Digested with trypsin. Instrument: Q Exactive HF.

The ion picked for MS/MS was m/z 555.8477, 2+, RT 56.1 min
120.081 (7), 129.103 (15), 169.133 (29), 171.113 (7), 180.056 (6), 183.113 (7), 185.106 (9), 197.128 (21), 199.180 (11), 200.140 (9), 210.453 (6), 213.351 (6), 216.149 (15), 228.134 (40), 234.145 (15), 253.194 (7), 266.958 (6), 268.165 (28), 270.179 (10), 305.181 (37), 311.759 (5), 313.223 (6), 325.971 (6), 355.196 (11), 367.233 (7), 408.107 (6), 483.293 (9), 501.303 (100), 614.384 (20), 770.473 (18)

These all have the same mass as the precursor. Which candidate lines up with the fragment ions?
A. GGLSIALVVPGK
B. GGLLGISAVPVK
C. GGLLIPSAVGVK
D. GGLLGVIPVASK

D, GGLLGVIPVASK. b and y ions with a match: 1 for A, 2 for B, 2 for C and 6 for D.

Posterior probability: 99%
Annotation: y2 at 234.145; y3 at 305.181; y5 at 501.303; y6 at 614.384; y8 at 770.473; b3 at 228.134; y1-H2O at 129.103; y5-H2O at 483.293; a3 at 200.140; internal PV-CO at 169.133; internal GL at 171.113; internal PV at 197.128; internal PVA at 268.165; internal LGV at 270.179; internal PVAS at 355.196; internal GVIP at 367.233